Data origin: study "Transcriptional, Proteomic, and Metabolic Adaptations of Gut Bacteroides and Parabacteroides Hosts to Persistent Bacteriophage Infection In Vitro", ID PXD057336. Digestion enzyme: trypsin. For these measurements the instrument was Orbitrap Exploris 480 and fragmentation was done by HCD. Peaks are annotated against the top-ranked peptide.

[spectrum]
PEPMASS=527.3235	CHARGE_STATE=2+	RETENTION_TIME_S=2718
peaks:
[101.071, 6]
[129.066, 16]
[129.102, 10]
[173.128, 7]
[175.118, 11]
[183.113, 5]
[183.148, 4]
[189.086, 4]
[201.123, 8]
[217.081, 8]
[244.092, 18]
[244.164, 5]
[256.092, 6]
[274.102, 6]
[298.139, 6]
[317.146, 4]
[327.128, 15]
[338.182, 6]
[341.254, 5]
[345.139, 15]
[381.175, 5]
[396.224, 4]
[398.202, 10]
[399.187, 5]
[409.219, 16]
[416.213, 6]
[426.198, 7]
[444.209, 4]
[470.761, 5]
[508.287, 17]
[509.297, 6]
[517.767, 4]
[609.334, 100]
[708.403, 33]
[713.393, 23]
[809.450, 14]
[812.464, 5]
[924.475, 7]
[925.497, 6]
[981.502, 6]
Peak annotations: {"y1": 175.118, "b3": 341.254, "y7": 713.393, "y8": 812.464}
Call: KLVPEGIAAR, fairly high
Molecular formula: C47H84N14O13
Mass error: -1.7 ppm
Cleavages seen: 3 of 9
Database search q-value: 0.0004
Measured neutral mass: 1052.632 Da
Stretches of unproven order: K1-L2, P4-A9
Looks chimeric with: AGDTVTVAYR (2+), giving b2 129.066, b3 244.092, y2 338.182, b4 345.139, y3 409.219, b5 444.209, y4 508.287, y5 609.334, y6 708.403, y7 809.450, y8 924.475, y9 981.502